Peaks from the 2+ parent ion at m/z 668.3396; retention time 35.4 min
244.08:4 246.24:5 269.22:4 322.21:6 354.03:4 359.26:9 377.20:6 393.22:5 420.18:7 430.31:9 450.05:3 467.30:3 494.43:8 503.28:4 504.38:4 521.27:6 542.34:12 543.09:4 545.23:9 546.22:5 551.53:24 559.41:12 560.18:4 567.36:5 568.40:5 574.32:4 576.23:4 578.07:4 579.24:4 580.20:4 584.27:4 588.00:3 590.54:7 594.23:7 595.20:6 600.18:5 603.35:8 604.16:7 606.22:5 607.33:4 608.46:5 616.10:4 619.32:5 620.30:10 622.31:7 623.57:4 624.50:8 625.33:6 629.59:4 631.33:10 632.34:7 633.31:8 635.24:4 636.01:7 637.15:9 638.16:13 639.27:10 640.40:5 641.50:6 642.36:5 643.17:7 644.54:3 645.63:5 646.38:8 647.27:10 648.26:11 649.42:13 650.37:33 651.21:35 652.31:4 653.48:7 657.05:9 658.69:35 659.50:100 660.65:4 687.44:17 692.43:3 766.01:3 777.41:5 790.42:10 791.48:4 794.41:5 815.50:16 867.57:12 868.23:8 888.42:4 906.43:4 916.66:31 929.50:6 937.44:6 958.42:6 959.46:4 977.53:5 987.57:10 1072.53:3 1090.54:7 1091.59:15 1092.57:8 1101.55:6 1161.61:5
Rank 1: SFNATQQEALAR
Match confidence: 0.99
Competing matches: none close
Chemical formula: C56H90N18O20
Mass error: +5.1 ppm
Bonds covered: 10 of 11
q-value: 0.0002
Precursor neutral mass: 1334.665 Da
Fragment annotation: y2 246.24 | y3 359.26 | b4 420.18 | y4 430.31 | b5-H2O 503.28 | b5 521.27 | y5-NH3 or y10-H2O++ 542.34 | y10++ 551.53 | y5 559.41 | b6-H2O 631.33 | b6 649.42 | p-H2O++ 659.50 | y6 687.44 | b7 777.41 | y7 815.50 | b8-H2O 888.42 | b8 906.43 | y8 916.66 | b9 977.53 | y9 987.57 | b10-H2O 1072.53 | b10 1090.54 | y10 1101.55 | b11 1161.61

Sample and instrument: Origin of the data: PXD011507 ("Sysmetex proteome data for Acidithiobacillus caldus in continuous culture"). The sample material stems from Acidithiobacillus caldus. Protease: trypsin. The peptide ions were fragmented by CID; the mass spectrometer was LTQ Orbitrap Elite. Fragment tolerance: 0.5 m/z.